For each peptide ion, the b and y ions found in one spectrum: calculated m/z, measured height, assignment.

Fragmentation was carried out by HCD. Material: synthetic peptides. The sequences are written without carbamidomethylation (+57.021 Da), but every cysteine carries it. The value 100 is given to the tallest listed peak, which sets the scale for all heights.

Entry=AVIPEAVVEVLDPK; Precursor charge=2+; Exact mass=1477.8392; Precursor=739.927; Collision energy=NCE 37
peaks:
147.113[7] y1+
171.113[48] b2+
244.166[100] y2+
284.197[4] b3+
359.193[8] y3+
400.232[1] y7++
472.277[6] y4+
510.292[3] b5+
571.345[8] y5+
598.332[6] y11++
700.388[10] y6+
799.456[15] y7+
898.524[7] y8+
969.562[13] y9+
1098.604[7] y10+
1195.657[14] y11+
//

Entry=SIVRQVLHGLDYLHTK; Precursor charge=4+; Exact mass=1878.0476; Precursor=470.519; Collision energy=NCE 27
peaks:
147.113[5] y1+
193.113[6] y3++
201.123[13] b2+
248.160[11] y2+
249.655[4] y4++
292.679[3] b5++
331.187[17] y5++
342.214[4] b6++
361.858[13] y9+++
385.219[24] y3+
388.701[1] y6++
399.552[2] y10+++
445.243[2] y7++
456.293[1] b4+
467.285[11] b8++
473.753[9] y8++
495.796[5] b9++
498.303[9] y4+
527.295[5] y13+++
542.283[29] y9++
544.639[3] b14+++
552.338[3] b10++
560.318[100] y14+++
578.321[3] b15+++
598.012[10] y15+++
598.825[4] y10++
609.851[63] b11++
661.367[4] y5+
683.420[11] b6+
691.383[30] b12++
747.925[6] b13++
776.394[8] y6+
796.504[14] b7+
889.478[2] y7+
946.499[5] y8+
//

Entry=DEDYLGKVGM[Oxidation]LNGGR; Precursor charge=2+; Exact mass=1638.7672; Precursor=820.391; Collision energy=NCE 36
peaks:
175.119[4] y1+
245.077[32] b2+
289.162[5] y3+
360.104[100] b3+
403.205[6] y4+
474.258[3] y9++
502.769[6] y10++
516.289[7] y5+
523.167[15] b4+
559.311[3] y11++
636.251[3] b5+
640.843[2] y12++
693.273[2] b6+
698.356[2] y13++
720.346[20] y7+
819.414[16] y8+
920.436[5] b8+
947.509[4] y9+
1004.531[19] y10+
1117.615[5] y11+
//

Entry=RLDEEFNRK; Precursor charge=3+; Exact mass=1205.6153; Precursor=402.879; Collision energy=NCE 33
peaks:
147.113[3] y1+
209.132[2] y3++
270.192[17] b2+
282.666[16] y4++
303.214[8] y2+
347.188[2] y5++
385.219[100] b3+
411.709[1] y6++
417.257[45] y3+
514.262[51] b4+
530.762[2] b8++
564.325[36] y4+
643.305[18] b5+
693.368[6] y5+
//

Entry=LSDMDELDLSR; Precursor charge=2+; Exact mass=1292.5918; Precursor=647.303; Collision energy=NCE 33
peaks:
175.119[13] y1+
201.123[31] b2+
262.151[15] y2+
316.150[54] b3+
375.235[47] y3+
447.191[2] b4+
489.732[2] y8++
490.262[38] y4+
562.218[3] b5+
603.346[49] y5+
691.260[3] b6+
732.389[63] y6+
847.416[100] y7+
978.456[55] y8+
1093.483[82] y9+
1180.515[74] y10+
//

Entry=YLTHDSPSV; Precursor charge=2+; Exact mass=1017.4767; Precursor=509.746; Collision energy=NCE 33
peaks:
118.086[49] y1+
205.118[13] y2+
277.155[14] b2+
302.171[22] y3+
359.164[11] b6++
389.203[3] y4+
407.690[6] b7++
451.206[3] b8++
515.261[9] b4+
630.288[34] b5+
641.289[5] y6+
717.320[100] b6+
742.337[22] y7+
814.373[4] b7+
855.421[11] y8+
901.405[30] b8+
//

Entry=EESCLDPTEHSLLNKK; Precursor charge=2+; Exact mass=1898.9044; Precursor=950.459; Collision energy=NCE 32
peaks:
147.113[7] y1+
259.092[12] b2+
275.208[10] y2+
346.124[5] b3+
389.251[17] y3+
502.335[15] y4+
506.155[5] b4+
583.830[26] y10++
615.419[7] y5+
641.344[3] y11++
702.451[16] y6+
734.266[10] b6+
777.901[9] y13++
821.417[17] y14++
839.510[17] y7+
885.938[3] y15++
968.552[6] y8+
1061.409[2] b9+
1069.600[6] y9+
1166.653[100] y10+
1281.680[30] y11+
1285.500[4] b11+
1394.764[10] y12+
1398.584[3] b12+
1511.668[4] b13+
1554.794[3] y13+
1625.711[3] b14+
//

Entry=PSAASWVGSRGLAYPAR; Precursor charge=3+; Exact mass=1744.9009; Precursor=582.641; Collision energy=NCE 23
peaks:
175.119[3] y1+
185.092[24] b2+
256.129[11] b3+
327.166[13] b4+
414.198[5] b5+
500.254[4] b10++
506.272[3] y4+
524.288[20] y10++
528.765[2] b11++
573.823[21] y11++
577.309[24] y5+
585.307[9] b12++
600.278[3] b6+
620.825[5] b13++
666.862[27] y12++
699.346[3] b7+
702.357[4] b14++
710.378[57] y13++
745.897[44] y14++
747.415[3] y7+
781.415[91] y15++
786.402[1] b16++
824.931[100] y16++
//

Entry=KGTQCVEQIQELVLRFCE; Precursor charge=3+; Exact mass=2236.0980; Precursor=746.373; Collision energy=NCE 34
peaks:
148.060[60] y1+
308.091[27] y2+
337.668[6] b6++
402.189[21] b7++
415.230[11] b4+
455.159[9] y3+
466.219[18] b8++
522.761[14] b9++
575.261[20] b5+
586.790[6] b10++
611.261[51] y4+
651.311[32] b11++
674.329[46] b6+
724.345[100] y5+
803.372[56] b7+
823.413[96] y6+
891.980[22] b15++
931.430[98] b8+
936.497[85] y7+
1044.514[47] b9+
1045.530[21] b17++
1065.540[71] y8+
1193.598[37] y9+
//

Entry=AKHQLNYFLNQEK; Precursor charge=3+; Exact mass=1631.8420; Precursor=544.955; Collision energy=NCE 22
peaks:
147.113[11] y1+
200.139[8] b2+
276.155[3] y2+
289.674[5] b5++
316.174[5] y5++
337.198[4] b3+
346.696[11] b6++
389.708[19] y6++
404.214[5] y3+
428.227[41] b7++
465.257[5] b4+
471.240[15] y7++
501.761[65] b8++
518.257[59] y4+
528.261[11] y8++
558.303[20] b9++
578.341[10] b5+
584.803[4] y9++
615.325[9] b10++
631.341[100] y5+
679.354[6] b11++
692.384[9] b6+
717.362[14] y11++
743.875[15] b12++
778.409[56] y6+
855.447[11] b7+
941.473[21] y7+
1055.516[3] y8+
//

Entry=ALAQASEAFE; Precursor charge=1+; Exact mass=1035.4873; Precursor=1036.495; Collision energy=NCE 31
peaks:
148.060[15] y1+
185.128[100] b2+
256.166[77] b3+
295.129[56] y2+
366.166[16] y3+
384.224[93] b4+
455.261[100] b5+
542.293[26] b6+
671.336[55] b7+
742.373[44] b8+
//

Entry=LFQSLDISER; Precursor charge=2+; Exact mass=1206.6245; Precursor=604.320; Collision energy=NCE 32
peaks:
175.119[10] y1+
261.160[20] b2+
304.162[4] y2+
389.218[8] b3+
391.194[22] y3+
474.243[2] y8++
476.250[3] b4+
504.278[34] y4+
547.777[1] y9++
619.305[39] y5+
732.389[27] y6+
819.421[100] y7+
947.479[71] y8+
1094.548[11] y9+
//

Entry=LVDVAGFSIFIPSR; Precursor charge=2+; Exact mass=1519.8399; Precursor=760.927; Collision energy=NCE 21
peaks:
175.119[2] y1+
213.160[10] b2+
262.151[2] y2+
328.187[20] b3+
359.204[100] y3+
427.255[17] b4+
472.288[21] y4+
498.292[23] b5+
555.314[7] b6+
597.338[2] y11++
619.356[31] y5+
654.851[4] y12++
702.382[16] b7+
732.440[13] y6+
789.414[7] b8+
819.472[36] y7+
902.498[6] b9+
966.541[15] y8+
1023.562[56] y9+
1049.567[15] b10+
1094.599[37] y10+
1162.651[24] b11+
1193.668[6] y11+
1308.695[15] y12+
//

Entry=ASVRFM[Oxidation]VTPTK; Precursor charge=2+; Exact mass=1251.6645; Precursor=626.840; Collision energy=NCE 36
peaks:
147.113[64] y1+
159.076[7] b2+
248.160[43] y2+
258.145[15] b3+
345.213[100] y3+
354.679[15] b6++
414.246[14] b4+
446.261[18] y4+
454.737[16] b8++
561.314[7] b5+
708.350[27] b6+
807.418[18] b7+
908.466[50] b8+
1106.566[6] b10+
//